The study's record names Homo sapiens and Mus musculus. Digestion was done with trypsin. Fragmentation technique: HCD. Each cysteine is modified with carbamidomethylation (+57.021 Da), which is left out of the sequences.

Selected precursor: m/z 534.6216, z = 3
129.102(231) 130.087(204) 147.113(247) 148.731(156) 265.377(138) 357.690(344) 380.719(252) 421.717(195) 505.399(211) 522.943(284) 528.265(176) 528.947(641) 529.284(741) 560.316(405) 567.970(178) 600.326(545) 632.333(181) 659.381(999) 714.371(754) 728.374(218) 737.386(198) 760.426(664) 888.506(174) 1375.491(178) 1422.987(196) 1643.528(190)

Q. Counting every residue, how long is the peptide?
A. It contains 14 residues.

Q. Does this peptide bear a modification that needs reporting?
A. No, none to report.

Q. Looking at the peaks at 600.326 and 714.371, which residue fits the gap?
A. Observed difference: 114.045. Matching residue: asparagine (N). Residue mass: 114.043.

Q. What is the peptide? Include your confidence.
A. MRQLANQTVGRAEK, probability 0.99

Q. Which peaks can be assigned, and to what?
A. 659.38 y6 | 714.37 b6 | 529.28 b4 | 760.43 y7 | 528.95 precursor-NH3(3+) | 600.33 b5 | 560.32 y5 | 357.69 b6(2+) | 380.72 y7(2+) | 147.11 y1 | 129.10 y1-H2O | 728.37 b13(2+) | 130.09 y1-NH3 | 421.72 b7(2+) | 888.51 y8

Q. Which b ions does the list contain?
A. b4, b5, b6, b7 and b13.